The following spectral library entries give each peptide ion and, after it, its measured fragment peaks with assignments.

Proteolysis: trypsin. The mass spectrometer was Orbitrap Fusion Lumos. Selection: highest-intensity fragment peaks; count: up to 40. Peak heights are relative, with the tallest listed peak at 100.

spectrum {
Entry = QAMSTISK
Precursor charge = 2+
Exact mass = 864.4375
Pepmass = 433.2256
Mz 98.982 Int 10, Mz 101.071 Int 18 a1, Mz 102.054 Int 27, Mz 104.053 Int 28 imm(M), Mz 110.071 Int 9, Mz 120.080 Int 31,
Mz 129.066 Int 26, Mz 129.102 Int 52 y1-H2O, Mz 130.086 Int 21 y1-NH3, Mz 136.075 Int 12, Mz 147.112 Int 41 y1, Mz 155.081 Int 13,
Mz 159.076 Int 14, Mz 175.119 Int 53, Mz 182.092 Int 10 b2-H2O, Mz 187.071 Int 18, Mz 231.112 Int 19, Mz 234.145 Int 43 y2,
Mz 249.125 Int 11, Mz 258.108 Int 15, Mz 258.145 Int 10, Mz 315.177 Int 13, Mz 347.167 Int 27, Mz 415.208 Int 9,
Mz 431.260 Int 11, Mz 444.184 Int 29, Mz 461.211 Int 62, Mz 483.202 Int 18, Mz 497.319 Int 28, Mz 505.262 Int 11,
Mz 535.308 Int 36 y5, Mz 591.254 Int 10, Mz 604.329 Int 8, Mz 608.278 Int 100, Mz 666.347 Int 16 y6, Mz 719.315 Int 14,
Mz 725.044 Int 13, Mz 737.332 Int 27, Mz 794.343 Int 55, Mz 847.432 Int 29
}
Confidence: 0.99

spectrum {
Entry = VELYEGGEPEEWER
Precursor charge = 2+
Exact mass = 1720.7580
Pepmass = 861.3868
Mz 175.119 Int 14 y1, Mz 187.071 Int 2 internal EG, Mz 201.123 Int 26 a2, Mz 215.139 Int 3 internal EL-CO, Mz 227.103 Int 5 internal EP, Mz 229.118 Int 72 b2,
Mz 243.134 Int 5 internal EL, Mz 244.093 Int 2 internal EGG, Mz 249.160 Int 17 internal LY-CO, Mz 265.119 Int 6 internal YE-CO, Mz 277.155 Int 6 internal LY, Mz 287.136 Int 2 y2-NH3,
Mz 293.113 Int 11 internal YE, Mz 304.162 Int 4 y2, Mz 342.202 Int 16 b3, Mz 356.145 Int 10 internal EPE, Mz 406.196 Int 3 internal ELY, Mz 473.214 Int 4 y3-NH3,
Mz 477.270 Int 2, Mz 490.241 Int 16 y3, Mz 514.230 Int 2, Mz 542.222 Int 4 internal PEEW, Mz 599.234 Int 2, Mz 619.284 Int 17 y4,
Mz 671.265 Int 3 internal PEEWE, Mz 748.329 Int 3 y5, Mz 785.332 Int 4, Mz 828.352 Int 11 y6-NH3, Mz 845.376 Int 97 y6, Mz 956.413 Int 2 y7-H2O,
Mz 974.420 Int 7 y7, Mz 1031.439 Int 21 y8, Mz 1070.451 Int 2 y9-H2O, Mz 1071.436 Int 4 y9-NH3, Mz 1088.462 Int 100 y9, Mz 1199.495 Int 19 y10-H2O,
Mz 1217.505 Int 73 y10, Mz 1380.571 Int 56 y11, Mz 1493.652 Int 22 y12, Mz 1622.691 Int 2 y13
}
Confidence: 0.99

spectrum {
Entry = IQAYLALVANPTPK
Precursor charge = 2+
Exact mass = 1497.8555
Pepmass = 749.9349
Mz 129.102 Int 21 y1-H2O, Mz 131.117 Int 25, Mz 136.075 Int 23 imm(Y), Mz 147.112 Int 14 y1, Mz 171.112 Int 10 internal VA, Mz 175.119 Int 10,
Mz 185.128 Int 10 internal LA, Mz 199.107 Int 9 internal PT, Mz 201.123 Int 15, Mz 212.103 Int 9 internal NP, Mz 225.123 Int 25 b2-NH3, Mz 226.154 Int 9 y2-H2O,
Mz 235.107 Int 12 internal AY, Mz 242.149 Int 100 b2, Mz 244.165 Int 55 y2, Mz 251.150 Int 18, Mz 313.187 Int 78 b3, Mz 348.191 Int 30 internal AYL,
Mz 355.196 Int 10 y7-NH3++, Mz 363.165 Int 23 internal QAY, Mz 398.238 Int 9 internal LVAN, Mz 399.197 Int 14, Mz 419.230 Int 20 internal AYLA, Mz 424.254 Int 39 y4-H2O,
Mz 442.265 Int 37 y4, Mz 459.224 Int 20 b4-NH3, Mz 476.249 Int 12 b4, Mz 530.259 Int 9, Mz 532.311 Int 12, Mz 539.283 Int 10 y5-NH3,
Mz 547.285 Int 8, Mz 556.307 Int 34 y5, Mz 627.344 Int 44 y6, Mz 670.390 Int 10, Mz 726.411 Int 39 y7, Mz 839.492 Int 45 y8,
Mz 910.528 Int 73 y9, Mz 1023.613 Int 48 y10, Mz 1186.676 Int 32 y11, Mz 1257.708 Int 66 y12
}
Confidence: 0.99

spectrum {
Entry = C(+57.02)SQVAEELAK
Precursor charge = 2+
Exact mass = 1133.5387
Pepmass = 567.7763
Mz 129.066 Int 7, Mz 129.102 Int 25 y1-H2O, Mz 130.086 Int 9 y1-NH3, Mz 133.043 Int 29 a1, Mz 136.075 Int 13, Mz 147.112 Int 22 y1,
Mz 157.060 Int 14, Mz 175.053 Int 7, Mz 175.119 Int 6, Mz 183.112 Int 7, Mz 200.139 Int 9 y2-H2O, Mz 201.087 Int 13 internal AE,
Mz 203.048 Int 7, Mz 216.098 Int 8 internal SQ, Mz 218.150 Int 26 y2, Mz 220.075 Int 33 a2, Mz 248.070 Int 19 b2, Mz 259.093 Int 6 internal EE,
Mz 330.130 Int 22 internal AEE, Mz 331.234 Int 19 y3, Mz 341.092 Int 9, Mz 341.219 Int 11, Mz 358.119 Int 28 b3-H2O, Mz 359.108 Int 6,
Mz 376.129 Int 38 b3, Mz 429.198 Int 7 internal VAEE, Mz 443.215 Int 12 internal AEEL, Mz 460.277 Int 19 y4, Mz 514.256 Int 7, Mz 540.233 Int 10,
Mz 589.321 Int 23 y5, Mz 660.357 Int 100 y6, Mz 759.426 Int 66 y7, Mz 848.416 Int 6, Mz 869.471 Int 20 y8-H2O, Mz 870.459 Int 34 y8-NH3,
Mz 887.483 Int 29 y8, Mz 974.516 Int 25 y9, Mz 1116.529 Int 22, Mz 1134.549 Int 27 parent
}
Confidence: 0.99